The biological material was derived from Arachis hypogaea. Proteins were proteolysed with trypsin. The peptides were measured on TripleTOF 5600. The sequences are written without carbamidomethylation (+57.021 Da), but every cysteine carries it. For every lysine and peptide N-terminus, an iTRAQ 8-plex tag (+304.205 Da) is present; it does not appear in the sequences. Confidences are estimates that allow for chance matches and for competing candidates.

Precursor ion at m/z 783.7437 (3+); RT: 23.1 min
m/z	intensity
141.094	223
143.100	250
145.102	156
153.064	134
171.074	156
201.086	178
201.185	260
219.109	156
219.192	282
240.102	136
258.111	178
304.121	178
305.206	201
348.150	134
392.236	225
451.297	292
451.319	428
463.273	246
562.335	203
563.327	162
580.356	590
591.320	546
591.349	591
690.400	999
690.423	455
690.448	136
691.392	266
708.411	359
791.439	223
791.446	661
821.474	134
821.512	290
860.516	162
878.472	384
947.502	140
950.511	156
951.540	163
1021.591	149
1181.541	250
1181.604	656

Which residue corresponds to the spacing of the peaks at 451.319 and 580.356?
Here the gap is 129.037, a match for glutamate (E) with its residue mass of 129.043.

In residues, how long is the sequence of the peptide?
16 amino acid residues.

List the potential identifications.
SAQVTSSTDFAELQEK, 99%

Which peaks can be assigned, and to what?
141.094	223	unassigned
143.100	250	unassigned
145.102	156	unassigned
153.064	134	unassigned
171.074	156	unassigned
201.086	178	internal AE
201.185	260	unassigned
219.109	156	internal FA
219.192	282	unassigned
240.102	136	unassigned
258.111	178	unassigned
304.121	178	unassigned
305.206	201	unassigned
348.150	134	internal FAE
392.236	225	b1
451.297	292	unassigned
451.319	428	y1
463.273	246	b2
562.335	203	y2-H2O
563.327	162	y2-NH3
580.356	590	y2
591.320	546	unassigned
591.349	591	b3
690.400	999	b4
690.423	455	unassigned
690.448	136	unassigned
691.392	266	y3-NH3
708.411	359	y3
791.439	223	unassigned
791.446	661	b5
821.474	134	unassigned
821.512	290	y4
860.516	162	unassigned
878.472	384	b6
947.502	140	b7-H2O
950.511	156	unassigned
951.540	163	unassigned
1021.591	149	y6
1181.541	250	unassigned
1181.604	656	b9

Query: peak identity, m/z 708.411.
m/z 708.411 represents y3, namely the last 3 residues (QEK), charge 1+.

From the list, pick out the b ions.
b1, b2, b3, b4, b5, b6 and b9.